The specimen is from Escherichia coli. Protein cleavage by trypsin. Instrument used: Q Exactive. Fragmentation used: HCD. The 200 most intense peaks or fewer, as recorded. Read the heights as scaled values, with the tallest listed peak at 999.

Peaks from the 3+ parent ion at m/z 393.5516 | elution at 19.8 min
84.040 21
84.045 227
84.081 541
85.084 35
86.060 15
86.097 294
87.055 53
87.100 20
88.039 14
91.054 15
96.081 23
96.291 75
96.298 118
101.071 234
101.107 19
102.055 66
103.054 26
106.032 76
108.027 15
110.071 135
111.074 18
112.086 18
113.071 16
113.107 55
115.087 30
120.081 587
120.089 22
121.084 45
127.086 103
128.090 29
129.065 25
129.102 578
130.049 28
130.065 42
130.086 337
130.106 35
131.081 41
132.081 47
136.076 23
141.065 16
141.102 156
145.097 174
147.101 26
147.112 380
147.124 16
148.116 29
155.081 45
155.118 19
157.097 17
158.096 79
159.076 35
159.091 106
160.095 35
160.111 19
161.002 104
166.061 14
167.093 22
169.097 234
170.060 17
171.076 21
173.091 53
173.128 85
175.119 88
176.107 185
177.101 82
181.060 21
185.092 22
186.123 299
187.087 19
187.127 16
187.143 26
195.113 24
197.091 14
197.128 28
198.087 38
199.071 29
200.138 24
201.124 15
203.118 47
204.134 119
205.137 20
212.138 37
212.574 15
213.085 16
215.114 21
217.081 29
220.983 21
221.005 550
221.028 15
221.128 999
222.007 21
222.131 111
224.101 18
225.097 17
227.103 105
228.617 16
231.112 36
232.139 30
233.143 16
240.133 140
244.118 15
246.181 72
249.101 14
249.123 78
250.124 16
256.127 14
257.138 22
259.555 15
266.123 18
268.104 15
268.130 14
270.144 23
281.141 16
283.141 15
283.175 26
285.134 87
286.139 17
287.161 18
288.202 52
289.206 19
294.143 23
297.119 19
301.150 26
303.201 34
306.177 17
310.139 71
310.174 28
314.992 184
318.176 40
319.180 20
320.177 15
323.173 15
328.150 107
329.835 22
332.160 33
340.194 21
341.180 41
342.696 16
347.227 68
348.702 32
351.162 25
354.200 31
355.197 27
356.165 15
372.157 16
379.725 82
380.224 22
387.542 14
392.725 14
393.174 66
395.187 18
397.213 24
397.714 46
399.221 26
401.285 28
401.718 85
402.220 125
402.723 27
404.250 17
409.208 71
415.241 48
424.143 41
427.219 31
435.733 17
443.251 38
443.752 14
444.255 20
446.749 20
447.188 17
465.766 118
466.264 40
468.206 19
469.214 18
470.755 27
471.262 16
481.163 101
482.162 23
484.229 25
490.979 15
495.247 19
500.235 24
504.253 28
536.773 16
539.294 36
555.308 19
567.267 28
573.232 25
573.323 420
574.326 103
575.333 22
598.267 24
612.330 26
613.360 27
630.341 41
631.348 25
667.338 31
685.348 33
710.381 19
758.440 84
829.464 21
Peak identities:
147.112	y1+
246.181	y2+
347.227	y3+
573.323	y5+
287.161	y5++
758.440	y6+
379.725	y6++
829.464	y7+
415.241	y7++
465.766	y8++
539.294	y9++
249.123	b2+
129.102	y1-H2O+
130.086	y1-NH3+
555.308	y5-H2O+
231.112	b2-H2O+
332.160	b3-H2O+
221.128	a2+
387.542	parent-H2O+++
310.139	internal PET-H2O
328.150	internal PET
427.219	internal PETV
84.045	imm E-H2O
84.081	imm K-NH3
101.107	imm K
102.055	imm E
120.081	imm F
85.084	imm K-NH3 iso1
121.084	imm F iso1
148.116	y1+ iso1
222.131	a2+ iso1
250.124	b2+ iso1
380.224	y6++ iso1
466.264	y8++ iso1
574.326	y5+ iso1
575.333	y5+ iso2
Best hit: TFTAK(+57.02)PETVK [65%] / TFTAKPE(+57.02)TVK [10%]
The site of the modification is ambiguous.